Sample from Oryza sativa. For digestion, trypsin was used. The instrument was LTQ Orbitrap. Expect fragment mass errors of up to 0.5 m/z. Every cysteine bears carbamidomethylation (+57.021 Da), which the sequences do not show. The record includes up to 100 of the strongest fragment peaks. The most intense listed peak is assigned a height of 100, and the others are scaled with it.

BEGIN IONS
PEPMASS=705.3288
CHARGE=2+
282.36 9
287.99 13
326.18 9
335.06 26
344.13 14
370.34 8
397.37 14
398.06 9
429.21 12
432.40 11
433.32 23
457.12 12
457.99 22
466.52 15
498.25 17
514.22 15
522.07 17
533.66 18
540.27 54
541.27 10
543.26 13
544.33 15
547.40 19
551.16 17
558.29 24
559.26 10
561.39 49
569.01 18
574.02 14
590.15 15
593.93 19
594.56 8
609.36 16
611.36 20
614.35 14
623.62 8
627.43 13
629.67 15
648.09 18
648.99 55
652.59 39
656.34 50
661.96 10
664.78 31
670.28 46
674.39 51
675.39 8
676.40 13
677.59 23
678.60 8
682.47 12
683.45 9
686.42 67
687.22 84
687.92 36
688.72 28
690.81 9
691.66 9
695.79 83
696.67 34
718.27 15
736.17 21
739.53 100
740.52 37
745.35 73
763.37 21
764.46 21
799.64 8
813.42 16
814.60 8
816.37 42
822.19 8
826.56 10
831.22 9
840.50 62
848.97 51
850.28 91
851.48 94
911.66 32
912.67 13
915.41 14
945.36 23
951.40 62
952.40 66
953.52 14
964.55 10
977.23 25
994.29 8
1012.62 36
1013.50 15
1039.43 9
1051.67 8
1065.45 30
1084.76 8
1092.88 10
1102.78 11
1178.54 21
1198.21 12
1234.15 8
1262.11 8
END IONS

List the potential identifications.
STEFEAAIQNGDK [very strong]

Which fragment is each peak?
m/z 433.32: y4
m/z 543.26: y5-H2O
m/z 561.39: y5
m/z 611.36: y11++
m/z 661.96: y12++
m/z 674.39: y6
m/z 675.39: y6 isotope
m/z 718.27: b7-H2O
m/z 736.17: b7
m/z 745.35: y7
m/z 816.37: y8
m/z 945.36: y9
m/z 977.23: b9

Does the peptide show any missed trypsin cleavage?
None.

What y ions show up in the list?
y4, y5, y6, y7, y8, y9, y11 and y12.